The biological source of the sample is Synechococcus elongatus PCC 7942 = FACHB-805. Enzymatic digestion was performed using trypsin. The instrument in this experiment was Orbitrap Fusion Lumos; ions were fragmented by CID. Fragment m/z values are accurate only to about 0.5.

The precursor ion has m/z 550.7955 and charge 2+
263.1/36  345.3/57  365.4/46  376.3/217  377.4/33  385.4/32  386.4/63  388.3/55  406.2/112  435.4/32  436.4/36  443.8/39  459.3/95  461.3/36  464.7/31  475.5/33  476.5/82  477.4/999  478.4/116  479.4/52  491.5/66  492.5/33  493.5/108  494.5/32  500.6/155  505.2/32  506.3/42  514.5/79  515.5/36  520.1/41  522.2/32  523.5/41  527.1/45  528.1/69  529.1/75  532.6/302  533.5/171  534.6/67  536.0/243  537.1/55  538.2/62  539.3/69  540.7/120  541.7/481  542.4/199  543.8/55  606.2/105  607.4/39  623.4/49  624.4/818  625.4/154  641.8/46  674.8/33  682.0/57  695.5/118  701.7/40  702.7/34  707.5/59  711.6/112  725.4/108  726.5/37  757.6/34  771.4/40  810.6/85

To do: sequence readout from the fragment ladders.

The uncharged mass of the precursor at m/z 550.7955 (2+) is 1099.576 Da.

Take water plus a proton (19.018) as the start and read the y series from the C-terminus:
y1 376.3: +357.3 = K(+229.16)
y2 477.4: +101.1 = T
y3 624.4: +147.0 = F
y4 695.5: +71.1 = A
y5 810.6: +115.1 = D
Between the last y ion and the whole peptide (MH+): 290.0 = unidentified residues

b ions read from the N-terminal end; the starting point is a proton (1.007):
b 406.2: +405.2 = unidentified residues
b 725.4: +319.2 = a gap (could be R + Y, in either order)
Last b ion to whole peptide (MH+, less water): 357.2 = K(+229.16)

Putting the steps together: {290.0}DAFTK(+229.16). This is not a full sequence.

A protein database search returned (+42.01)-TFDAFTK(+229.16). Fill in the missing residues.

290.0: (+42.01)-TF, 290.127 by calculation
Calculated mass 1099.575 Da; observed 1099.576 Da.

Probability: 0.99
Peak assignments: 376.3 y1 +K(+229.16), 477.4 y2 +T, 624.4 y3 +F, 695.5 y4 +A, 810.6 y5 +D, 406.2 b3 +(+42.01)-TFD, 725.4 b6 +AFT, 459.3 b4-18, 606.2 b5-18, 263.1 a2, 541.7 precursor-18^2, 377.4 y1+i, 478.4 y2+i, 625.4 y3+i, 726.5 b6+i